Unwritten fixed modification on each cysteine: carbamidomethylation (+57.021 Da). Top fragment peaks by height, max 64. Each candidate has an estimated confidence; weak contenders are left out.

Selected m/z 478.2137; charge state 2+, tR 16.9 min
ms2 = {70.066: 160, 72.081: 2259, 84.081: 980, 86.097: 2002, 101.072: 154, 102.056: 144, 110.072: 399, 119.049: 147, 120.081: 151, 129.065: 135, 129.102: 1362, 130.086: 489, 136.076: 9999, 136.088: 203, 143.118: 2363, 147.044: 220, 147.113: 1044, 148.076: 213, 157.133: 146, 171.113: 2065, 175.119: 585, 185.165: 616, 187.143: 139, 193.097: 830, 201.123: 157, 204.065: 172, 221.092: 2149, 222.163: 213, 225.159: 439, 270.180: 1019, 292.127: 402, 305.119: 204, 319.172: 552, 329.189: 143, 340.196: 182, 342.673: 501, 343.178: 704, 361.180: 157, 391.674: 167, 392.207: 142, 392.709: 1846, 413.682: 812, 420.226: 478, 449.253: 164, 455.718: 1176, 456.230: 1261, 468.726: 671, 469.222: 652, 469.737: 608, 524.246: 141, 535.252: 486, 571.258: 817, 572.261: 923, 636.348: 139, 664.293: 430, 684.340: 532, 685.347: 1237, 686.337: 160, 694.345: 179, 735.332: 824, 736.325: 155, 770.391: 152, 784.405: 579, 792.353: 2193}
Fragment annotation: 147.113 y1 +K, 420.226 y3 +CI, 535.252 y4 +D, 664.293 y5 +E, 735.332 y6 +A, 792.353 y7 +G, 221.092 b2 +YG, 292.127 b3 +A, 129.102 y1-18, 130.086 y1-17, 193.097 a2, 101.072 int(GA-28), 129.065 int(GA), 84.081 Imm-K-17, 86.097 Imm-L/I, 102.056 Imm-E, 136.076 Imm-Y
Shortlist: {"YGAEDCIK": "almost certain, 99%"}
PTMs: only the fixed ones
Formula: C40H62N10O15S
Monoisotopic mass: 954.4117 Da
Mass error: +1.2 ppm
Share of listed intensity explained: 48%
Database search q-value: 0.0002
Measured neutral mass: 954.413 Da
Residues the ladder does not order: C6-I7

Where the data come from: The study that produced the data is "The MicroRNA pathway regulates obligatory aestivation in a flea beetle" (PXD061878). Source species: Psylliodes chrysocephalus. Whole bodies of four females pooled, urea/thiourea extraction, chloroform/methanol precipitation, trypsin digestion in RapiGest, C18 StageTip cleanup; nano-LC reversed phase on Q Exactive HF, data-dependent top-10 HCD, label-free quantification in MaxQuant. Recorded for this sample: material: whole body, adult females (pool of 4). Protease for the digest: trypsin. Fragmentation was carried out by HCD.